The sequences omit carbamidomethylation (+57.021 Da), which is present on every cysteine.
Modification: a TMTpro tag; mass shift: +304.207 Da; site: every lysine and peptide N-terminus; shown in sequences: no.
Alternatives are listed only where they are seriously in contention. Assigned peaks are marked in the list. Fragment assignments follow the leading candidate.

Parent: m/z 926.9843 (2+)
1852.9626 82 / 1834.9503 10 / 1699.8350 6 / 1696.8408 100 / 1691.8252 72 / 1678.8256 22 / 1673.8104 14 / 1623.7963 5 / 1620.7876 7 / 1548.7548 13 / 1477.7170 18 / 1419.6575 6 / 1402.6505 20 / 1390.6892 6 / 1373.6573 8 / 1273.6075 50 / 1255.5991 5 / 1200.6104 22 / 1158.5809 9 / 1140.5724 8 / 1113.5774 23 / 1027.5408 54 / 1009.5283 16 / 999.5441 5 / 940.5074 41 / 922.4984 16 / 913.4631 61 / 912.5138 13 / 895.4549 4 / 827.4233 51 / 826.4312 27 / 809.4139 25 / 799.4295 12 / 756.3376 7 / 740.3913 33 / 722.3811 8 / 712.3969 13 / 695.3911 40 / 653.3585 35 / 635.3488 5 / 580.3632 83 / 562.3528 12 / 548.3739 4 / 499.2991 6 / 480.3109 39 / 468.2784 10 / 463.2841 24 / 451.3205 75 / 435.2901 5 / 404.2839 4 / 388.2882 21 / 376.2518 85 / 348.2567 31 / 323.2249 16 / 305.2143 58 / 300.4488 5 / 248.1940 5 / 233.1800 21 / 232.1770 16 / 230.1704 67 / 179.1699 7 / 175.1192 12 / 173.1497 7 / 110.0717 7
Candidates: no peptide assigned

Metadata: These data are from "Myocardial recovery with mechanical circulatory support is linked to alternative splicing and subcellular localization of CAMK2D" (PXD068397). The sample was prepared from Homo sapiens. Protein digestion was performed with trypsin. MS instrument: Q Exactive HF-X. Note that fragments of known charge are reported as if singly charged.